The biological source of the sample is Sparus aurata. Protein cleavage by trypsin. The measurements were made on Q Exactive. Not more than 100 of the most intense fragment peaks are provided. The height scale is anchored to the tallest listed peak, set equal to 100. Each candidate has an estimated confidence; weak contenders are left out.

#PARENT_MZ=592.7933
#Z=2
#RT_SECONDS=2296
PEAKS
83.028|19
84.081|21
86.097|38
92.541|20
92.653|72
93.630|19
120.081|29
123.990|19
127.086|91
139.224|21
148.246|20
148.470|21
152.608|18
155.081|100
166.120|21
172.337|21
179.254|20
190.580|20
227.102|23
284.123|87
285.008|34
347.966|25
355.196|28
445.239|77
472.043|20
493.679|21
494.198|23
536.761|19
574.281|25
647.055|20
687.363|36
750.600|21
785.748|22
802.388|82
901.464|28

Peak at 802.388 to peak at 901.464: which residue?
Spacing 99.076 -> valine (V), residue mass 99.068.

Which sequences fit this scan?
{"GPEVDIEGPSGK": "99%"}

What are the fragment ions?
immonium K-NH3 at 84.081, immonium L/I at 86.097, a2 at 127.086, b2 at 155.081, internal PE at 227.102, b3 at 284.123, y5 at 445.239, y6 at 574.281, y7 at 687.363, y8 at 802.388, y9 at 901.464

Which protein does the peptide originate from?
AHNAK nucleoprotein (AHNAK, A0A671VWS5), residues 1022 to 1033.

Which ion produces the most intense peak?
At m/z 155.081: b2, corresponding to the first 2 residues (GP), charge 1+.

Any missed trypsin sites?
There are none.